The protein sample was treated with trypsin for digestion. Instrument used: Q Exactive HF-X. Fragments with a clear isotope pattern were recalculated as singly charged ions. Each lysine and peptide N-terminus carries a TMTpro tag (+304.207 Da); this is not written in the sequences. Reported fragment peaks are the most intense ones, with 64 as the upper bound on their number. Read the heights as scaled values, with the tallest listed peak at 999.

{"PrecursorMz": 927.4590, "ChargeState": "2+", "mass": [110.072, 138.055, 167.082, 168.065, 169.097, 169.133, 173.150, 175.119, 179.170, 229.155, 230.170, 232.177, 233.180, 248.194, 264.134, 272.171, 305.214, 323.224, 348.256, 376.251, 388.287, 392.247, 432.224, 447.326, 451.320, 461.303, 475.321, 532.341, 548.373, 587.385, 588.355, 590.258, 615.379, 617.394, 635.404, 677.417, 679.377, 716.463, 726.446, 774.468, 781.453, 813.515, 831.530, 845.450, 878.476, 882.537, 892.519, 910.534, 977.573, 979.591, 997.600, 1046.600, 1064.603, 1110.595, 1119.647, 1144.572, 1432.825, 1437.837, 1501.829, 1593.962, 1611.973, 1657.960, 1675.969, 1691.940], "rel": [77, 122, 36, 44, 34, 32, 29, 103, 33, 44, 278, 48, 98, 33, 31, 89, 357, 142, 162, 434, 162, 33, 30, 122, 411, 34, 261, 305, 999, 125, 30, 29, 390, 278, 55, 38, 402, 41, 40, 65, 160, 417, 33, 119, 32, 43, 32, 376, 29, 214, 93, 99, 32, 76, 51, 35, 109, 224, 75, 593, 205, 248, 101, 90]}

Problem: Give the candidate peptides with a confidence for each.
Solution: AVGM[Oxidation]PS[Phospho]PVS[Phospho]PK (99%)

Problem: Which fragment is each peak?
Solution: {"y1": 451.32, "y2": 548.37, "b1": 376.25, "b2": 475.32, "b3": 532.34, "b4": 679.38, "y3-H3PO4": 617.39, "y4-H3PO4": 716.46, "y5-H3PO4": 813.52, "b4-CH4SO": 615.38, "b6-H3PO4": 845.45, "a1": 348.26, "a2": 447.33, "precursor-H3PO4++": 878.48, "cleaved tag": 305.21}